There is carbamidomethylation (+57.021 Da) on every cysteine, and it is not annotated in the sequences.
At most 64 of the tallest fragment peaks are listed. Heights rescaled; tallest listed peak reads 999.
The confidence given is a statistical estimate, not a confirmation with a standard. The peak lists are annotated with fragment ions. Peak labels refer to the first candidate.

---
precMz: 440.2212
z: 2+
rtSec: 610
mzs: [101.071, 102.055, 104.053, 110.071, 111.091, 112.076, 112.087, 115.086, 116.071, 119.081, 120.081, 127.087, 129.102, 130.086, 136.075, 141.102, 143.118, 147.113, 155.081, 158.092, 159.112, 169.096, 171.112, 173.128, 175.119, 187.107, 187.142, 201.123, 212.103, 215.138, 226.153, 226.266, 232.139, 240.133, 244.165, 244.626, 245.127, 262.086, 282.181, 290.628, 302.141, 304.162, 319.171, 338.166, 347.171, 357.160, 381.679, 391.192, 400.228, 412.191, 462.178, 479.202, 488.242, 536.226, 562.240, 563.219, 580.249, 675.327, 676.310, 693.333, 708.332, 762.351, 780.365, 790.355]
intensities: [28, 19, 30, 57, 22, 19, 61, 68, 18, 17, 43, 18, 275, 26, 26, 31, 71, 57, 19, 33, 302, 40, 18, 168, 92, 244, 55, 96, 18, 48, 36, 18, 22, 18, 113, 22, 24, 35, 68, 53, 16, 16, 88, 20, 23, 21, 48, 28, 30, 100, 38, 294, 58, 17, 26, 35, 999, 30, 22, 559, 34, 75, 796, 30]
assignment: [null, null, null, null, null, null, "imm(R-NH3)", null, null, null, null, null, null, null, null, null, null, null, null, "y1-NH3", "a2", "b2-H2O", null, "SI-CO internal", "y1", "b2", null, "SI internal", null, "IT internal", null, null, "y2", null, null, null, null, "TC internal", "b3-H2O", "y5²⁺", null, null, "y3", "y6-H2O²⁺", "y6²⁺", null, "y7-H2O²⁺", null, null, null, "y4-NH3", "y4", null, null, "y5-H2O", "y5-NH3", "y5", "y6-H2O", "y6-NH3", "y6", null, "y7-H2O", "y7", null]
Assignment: VSITCSGR - 99%
PTMs: only the fixed ones; Chemical formula: C34H62N12O13S; Share of listed intensity explained: 74%; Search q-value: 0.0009; Neutral mass: 878.428 Da; Residues whose order the peaks leave open: none

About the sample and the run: Digestion was done with trypsin. Instrument | Orbitrap Exploris 480.